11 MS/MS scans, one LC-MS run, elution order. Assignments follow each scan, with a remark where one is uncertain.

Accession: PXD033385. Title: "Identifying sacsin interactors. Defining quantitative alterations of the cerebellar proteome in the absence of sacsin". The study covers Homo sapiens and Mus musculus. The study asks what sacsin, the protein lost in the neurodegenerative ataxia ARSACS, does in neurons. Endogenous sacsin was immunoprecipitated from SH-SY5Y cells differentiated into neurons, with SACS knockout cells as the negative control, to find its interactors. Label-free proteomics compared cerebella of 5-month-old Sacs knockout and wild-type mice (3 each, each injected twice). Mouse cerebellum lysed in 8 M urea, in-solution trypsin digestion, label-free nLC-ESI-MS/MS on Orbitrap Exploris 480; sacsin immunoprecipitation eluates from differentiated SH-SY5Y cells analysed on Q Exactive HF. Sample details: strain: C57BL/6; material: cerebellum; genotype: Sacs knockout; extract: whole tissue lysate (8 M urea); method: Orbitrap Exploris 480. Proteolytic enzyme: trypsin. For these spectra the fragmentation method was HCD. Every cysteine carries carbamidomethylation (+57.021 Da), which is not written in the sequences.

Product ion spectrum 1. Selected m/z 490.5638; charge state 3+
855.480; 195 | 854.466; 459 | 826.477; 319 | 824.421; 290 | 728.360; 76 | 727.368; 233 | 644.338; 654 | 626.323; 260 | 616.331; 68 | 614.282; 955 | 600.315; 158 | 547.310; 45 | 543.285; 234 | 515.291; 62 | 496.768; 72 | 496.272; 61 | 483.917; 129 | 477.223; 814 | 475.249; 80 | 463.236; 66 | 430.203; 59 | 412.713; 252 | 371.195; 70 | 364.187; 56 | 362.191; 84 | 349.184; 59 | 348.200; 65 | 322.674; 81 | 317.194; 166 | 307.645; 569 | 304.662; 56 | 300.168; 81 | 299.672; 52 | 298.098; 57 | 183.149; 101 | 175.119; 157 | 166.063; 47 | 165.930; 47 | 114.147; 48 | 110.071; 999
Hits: no confident match
Precursor neutral mass: 1468.670 Da

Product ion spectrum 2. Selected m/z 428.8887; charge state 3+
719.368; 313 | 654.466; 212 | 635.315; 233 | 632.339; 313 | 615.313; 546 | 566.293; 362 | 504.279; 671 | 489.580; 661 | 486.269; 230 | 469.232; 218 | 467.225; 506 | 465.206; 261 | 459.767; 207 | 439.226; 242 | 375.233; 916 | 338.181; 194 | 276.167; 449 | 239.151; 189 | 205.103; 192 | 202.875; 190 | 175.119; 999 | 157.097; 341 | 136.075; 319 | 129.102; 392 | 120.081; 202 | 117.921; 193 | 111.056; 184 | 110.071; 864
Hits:
#1 H(+15.99)IAEVSQEVTR | 0.70
Precursor neutral mass: 1283.644 Da
Fragment matches: 175.119 = y1, 375.233 = y3, 110.071 = immonium H, 504.279 = y4, 615.313 = y5-NH3, 467.225 = b4, 276.167 = y2, 566.293 = b5, 632.339 = y5, 719.368 = y6, 635.315 = b6-H2O, 486.269 = y4-H2O, 338.181 = b3, 239.151 = a2

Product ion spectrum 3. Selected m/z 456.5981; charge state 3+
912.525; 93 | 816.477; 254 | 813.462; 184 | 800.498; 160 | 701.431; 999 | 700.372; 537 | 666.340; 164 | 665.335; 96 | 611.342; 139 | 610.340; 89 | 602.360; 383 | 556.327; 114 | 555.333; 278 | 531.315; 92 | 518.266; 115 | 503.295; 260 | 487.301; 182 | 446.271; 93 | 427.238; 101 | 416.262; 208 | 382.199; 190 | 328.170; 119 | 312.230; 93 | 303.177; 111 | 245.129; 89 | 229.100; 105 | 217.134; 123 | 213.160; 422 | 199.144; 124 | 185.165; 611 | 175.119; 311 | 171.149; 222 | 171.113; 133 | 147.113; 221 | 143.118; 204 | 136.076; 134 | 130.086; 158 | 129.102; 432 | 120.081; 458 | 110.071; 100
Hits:
#1 KPMVVLGSS(-18.01)ALQR | 0.75
#2 KPMVVLGS(-18.01)SALQR | 0.15
Positional isomers that this scan does not fully resolve.
Precursor neutral mass: 1366.772 Da
Fragment matches under the best match: 700.372 = y7, 175.119 = y1, 555.333 = b5, 416.262 = y3, 813.462 = y8, 487.301 = y4, 611.342 = y12-H2O^2, 328.170 = internal PMV, 556.327 = y5, 303.177 = y2, 427.238 = internal PMVV, 312.230 = internal VVL, 912.525 = y9

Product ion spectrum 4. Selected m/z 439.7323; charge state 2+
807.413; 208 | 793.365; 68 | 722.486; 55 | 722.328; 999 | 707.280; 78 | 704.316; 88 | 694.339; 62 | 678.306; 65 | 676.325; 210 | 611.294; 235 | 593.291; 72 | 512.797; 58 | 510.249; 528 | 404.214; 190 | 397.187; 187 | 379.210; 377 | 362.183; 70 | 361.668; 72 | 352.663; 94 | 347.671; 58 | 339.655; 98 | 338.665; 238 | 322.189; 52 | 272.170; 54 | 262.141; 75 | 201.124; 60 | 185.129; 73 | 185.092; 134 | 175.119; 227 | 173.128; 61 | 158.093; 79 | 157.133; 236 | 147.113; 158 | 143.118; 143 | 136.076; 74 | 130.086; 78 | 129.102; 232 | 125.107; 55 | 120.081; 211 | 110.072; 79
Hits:
#1 ALT(-18.01)TMGFR | 0.70
#2 ALTT(-18.01)MGFR | 0.15
Positional isomers that this scan does not fully resolve.
Precursor neutral mass: 877.450 Da
Fragment matches under the best match: 510.249 = y4, 379.210 = y3, 338.665 = y6-H2O^2, 157.133 = a2, 611.294 = y5, 175.119 = y1, 120.081 = immonium F, 676.325 = y6-H2O, 807.413 = y7, 404.214 = y7^2, 185.092 = internal T(-18.01)T, 158.093 = y1-NH3, 185.129 = b2, 593.291 = y5-H2O, 362.183 = y3-NH3, 694.339 = y6, 347.671 = y6^2, 322.189 = y2

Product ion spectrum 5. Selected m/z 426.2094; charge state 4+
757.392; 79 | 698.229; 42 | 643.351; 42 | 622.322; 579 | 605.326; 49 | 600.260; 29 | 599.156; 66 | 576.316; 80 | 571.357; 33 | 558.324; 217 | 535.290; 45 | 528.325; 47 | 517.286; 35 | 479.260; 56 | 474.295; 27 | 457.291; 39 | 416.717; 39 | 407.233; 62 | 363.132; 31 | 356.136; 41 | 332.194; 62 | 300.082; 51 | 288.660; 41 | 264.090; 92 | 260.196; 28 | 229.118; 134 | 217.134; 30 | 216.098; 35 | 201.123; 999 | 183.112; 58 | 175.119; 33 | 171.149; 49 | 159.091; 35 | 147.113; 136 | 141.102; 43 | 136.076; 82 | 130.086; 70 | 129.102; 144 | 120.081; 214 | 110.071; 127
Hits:
#1 HW(+31.99)PFM(+15.99)VVNDAGRPK | 0.70
Precursor neutral mass: 1700.808 Da
Fragment matches: 120.081 = immonium F, 129.102 = y1-H2O, 147.113 = y1, 110.071 = immonium H, 757.392 = y7, 130.086 = y1-NH3, 528.325 = y5, 643.351 = y6, 356.136 = b2, 457.291 = y4, 159.091 = immonium W, 600.260 = b4

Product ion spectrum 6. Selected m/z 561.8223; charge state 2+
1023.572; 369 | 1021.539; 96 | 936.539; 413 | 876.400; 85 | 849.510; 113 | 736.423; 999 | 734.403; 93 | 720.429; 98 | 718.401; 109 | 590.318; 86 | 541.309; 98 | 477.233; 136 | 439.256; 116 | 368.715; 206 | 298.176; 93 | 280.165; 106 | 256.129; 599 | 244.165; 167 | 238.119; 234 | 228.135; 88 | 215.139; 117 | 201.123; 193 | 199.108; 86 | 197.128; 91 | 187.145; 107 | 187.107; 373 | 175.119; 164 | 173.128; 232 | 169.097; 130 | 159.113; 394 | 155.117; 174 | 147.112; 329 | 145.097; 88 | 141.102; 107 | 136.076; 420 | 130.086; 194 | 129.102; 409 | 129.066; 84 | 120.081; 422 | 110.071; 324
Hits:
#1 VSSLP(+15.99)TVYLK | 0.45
Precursor neutral mass: 1121.630 Da
Fragment matches: 736.423 = y6, 256.129 = b3-H2O, 136.076 = immonium Y, 936.539 = y8, 129.102 = y1-H2O, 159.113 = a2, 187.107 = b2, 1023.572 = y9, 147.112 = y1, 173.128 = internal SL-CO, 368.715 = y6^2, 130.086 = y1-NH3, 201.123 = internal SL, 477.233 = internal P(+15.99)TVY, 169.097 = b2-H2O, 849.510 = y7, 590.318 = internal P(+15.99)TVYL

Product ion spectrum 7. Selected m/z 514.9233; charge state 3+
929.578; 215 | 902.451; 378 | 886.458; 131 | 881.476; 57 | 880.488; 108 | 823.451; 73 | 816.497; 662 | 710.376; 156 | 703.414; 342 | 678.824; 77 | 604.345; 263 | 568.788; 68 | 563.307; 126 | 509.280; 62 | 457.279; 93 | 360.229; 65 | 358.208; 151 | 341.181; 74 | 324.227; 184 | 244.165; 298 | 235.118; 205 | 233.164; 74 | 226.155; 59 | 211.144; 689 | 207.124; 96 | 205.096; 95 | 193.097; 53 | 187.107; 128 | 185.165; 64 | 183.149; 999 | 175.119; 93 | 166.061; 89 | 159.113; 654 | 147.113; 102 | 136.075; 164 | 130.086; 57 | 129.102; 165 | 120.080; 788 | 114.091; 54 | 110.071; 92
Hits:
#1 SVGYPHPEW(+15.99)IWR | 0.10
#2 SVGYPHPEWIW(+15.99)R | 0.10
Positional isomers that this scan does not fully resolve.
Precursor neutral mass: 1541.748 Da
Fragment matches under the best match: 159.113 = a2, 902.451 = y6, 136.075 = immonium Y, 187.107 = b2, 175.119 = y1, 110.071 = immonium H, 678.824 = y10^2, 568.788 = y8^2

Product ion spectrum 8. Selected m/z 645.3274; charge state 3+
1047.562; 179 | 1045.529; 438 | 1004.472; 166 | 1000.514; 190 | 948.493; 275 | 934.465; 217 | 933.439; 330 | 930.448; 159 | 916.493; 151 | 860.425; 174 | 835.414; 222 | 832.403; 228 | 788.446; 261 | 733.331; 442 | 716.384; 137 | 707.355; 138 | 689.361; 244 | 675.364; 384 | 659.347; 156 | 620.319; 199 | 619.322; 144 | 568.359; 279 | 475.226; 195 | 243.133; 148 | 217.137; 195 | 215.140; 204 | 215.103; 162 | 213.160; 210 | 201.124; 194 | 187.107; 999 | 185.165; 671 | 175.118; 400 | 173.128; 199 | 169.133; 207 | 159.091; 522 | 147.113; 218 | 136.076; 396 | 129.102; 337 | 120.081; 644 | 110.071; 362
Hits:
#1 DVSDTVAFVEW(+15.99)TPPRAK | 0.35
Precursor neutral mass: 1932.960 Da
Fragment matches: 187.107 = a2, 120.081 = immonium F, 159.091 = immonium W, 129.102 = y1-H2O, 568.359 = y5, 147.113 = y1, 934.465 = b9, 201.124 = y2-NH3, 1000.514 = y8, 860.425 = y15^2, 215.103 = b2, 659.347 = y11^2

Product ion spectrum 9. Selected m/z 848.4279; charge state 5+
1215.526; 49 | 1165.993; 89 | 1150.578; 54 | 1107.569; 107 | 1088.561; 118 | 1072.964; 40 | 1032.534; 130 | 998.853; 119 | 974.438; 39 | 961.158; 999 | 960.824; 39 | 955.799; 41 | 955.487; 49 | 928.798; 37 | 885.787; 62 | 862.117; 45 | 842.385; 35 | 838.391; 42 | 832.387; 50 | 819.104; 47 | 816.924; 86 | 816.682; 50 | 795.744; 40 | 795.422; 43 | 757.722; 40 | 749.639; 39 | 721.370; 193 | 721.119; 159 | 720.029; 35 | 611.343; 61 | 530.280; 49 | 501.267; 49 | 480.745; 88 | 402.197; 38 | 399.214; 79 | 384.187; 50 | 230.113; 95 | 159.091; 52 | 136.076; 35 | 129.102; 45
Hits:
#1 TQTAVASEEGPATLPEAEALLAQHAALRGEVERAQSEYSR isolated at M+1 | 0.85
Mods: none
Calculated mass: 4236.1047 Da
Explained intensity: 61%
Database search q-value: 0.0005
Precursor neutral mass: 4237.103 Da (M+1 peak)
Order not shown by the fragments: T1-Q2, T3-A4, A6-E8, P11-A12, A22-R40
Fragment matches: 961.158 = y26^3, 1032.534 = y28^3, 998.853 = y27^3, 1088.561 = y30^3, 1107.569 = y31^3, 230.113 = b2, 885.787 = y24^3, 1150.578 = y32^3, 384.187 = b4-H2O, 501.267 = b5, 819.104 = y22^3, 862.117 = y23^3, 795.422 = y21^3, 757.722 = y20^3, 974.438 = b10, 402.197 = b4, 928.798 = y25^3, 720.029 = y19^3, 136.076 = immonium Y

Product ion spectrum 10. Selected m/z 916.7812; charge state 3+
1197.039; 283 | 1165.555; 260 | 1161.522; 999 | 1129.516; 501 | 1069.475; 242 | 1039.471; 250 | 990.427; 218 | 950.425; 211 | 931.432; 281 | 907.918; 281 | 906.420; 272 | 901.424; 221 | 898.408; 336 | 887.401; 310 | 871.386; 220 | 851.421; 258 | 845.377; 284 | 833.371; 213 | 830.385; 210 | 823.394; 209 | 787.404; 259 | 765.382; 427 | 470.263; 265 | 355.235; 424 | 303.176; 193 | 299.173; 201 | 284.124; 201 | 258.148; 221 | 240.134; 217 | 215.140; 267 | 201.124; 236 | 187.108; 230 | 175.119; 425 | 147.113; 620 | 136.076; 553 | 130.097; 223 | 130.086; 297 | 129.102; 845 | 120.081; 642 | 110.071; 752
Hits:
#1 LLQAPFTDCGDGPM(+15.99)LRLEELGDQR isolated at M+1 | 0.80
#2 LLQAPFTDCGDGP(+15.99)MLRLEELGDQR isolated at M+1 | 0.10
Positional isomers that this scan does not fully resolve.
Precursor neutral mass: 2747.322 Da (M+1 peak)
Fragment matches under the best match: 1161.522 = y20^2, 120.081 = immonium F, 765.382 = y13^2, 175.119 = y1, 355.235 = b3, 1197.039 = y21^2, 931.432 = y16^2, 1165.555 = b21^2, 851.421 = y15^2, 1039.471 = y18^2, 303.176 = y2

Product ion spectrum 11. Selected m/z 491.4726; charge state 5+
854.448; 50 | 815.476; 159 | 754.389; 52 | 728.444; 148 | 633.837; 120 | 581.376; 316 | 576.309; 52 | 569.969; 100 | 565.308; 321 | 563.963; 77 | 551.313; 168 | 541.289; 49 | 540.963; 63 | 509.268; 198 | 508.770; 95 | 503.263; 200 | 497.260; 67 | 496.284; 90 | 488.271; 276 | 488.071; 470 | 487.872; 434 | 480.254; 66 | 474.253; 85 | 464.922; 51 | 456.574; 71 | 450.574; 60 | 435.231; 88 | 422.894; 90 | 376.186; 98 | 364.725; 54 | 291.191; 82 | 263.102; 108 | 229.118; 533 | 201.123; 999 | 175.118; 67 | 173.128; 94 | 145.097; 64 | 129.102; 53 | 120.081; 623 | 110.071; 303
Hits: none found
Precursor neutral mass: 2452.327 Da